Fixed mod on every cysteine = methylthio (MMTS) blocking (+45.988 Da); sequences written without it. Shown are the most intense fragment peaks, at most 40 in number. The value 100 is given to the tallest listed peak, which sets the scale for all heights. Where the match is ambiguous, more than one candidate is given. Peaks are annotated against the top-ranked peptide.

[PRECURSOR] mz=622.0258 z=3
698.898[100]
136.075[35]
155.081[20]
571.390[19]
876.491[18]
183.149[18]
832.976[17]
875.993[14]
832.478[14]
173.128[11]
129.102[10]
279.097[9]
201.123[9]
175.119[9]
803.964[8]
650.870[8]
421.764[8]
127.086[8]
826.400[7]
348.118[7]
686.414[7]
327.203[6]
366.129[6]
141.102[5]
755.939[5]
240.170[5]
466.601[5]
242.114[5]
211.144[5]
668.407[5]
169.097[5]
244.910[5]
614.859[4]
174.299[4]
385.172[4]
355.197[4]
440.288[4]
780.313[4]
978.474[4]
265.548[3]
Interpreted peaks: 175.119 is y1 +R, 571.390 is y5, 686.414 is y6 +N(deam), 421.764 is y7++ +R, 614.859 is y11++, 698.898 is y13++ +PA, 803.964 is y15++ +PI, 832.478 is y16++ +G, 875.993 is y17++ +S, 201.123 is b2 +LS, 355.197 is b4 +GP, 173.128 is a2, 327.203 is a4, 127.086 is int. GP-CO, 141.102 is int. PA-CO, 155.081 is int. GP, 169.097 is int. PA, 183.149 is int. PI-CO, 211.144 is int. PI, 242.114 is int. SGP, 832.976 is y16++ isotope, 876.491 is y17++ isotope
ID: LSGPIPASLADRN(deam)GLLLR
Confidence in the match: confident
Mods: deamidation on N13; Chemical formula: C82H142N24O25; Monoisotopic mass: 1863.0578 Da; Precursor mass error: -1.2 ppm; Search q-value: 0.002; Neutral mass: 1863.056 Da

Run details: The sample was taken from Marchantia polymorpha. The digest was prepared with trypsin. For these measurements the instrument was Orbitrap Exploris 480 and fragmentation was done by HCD.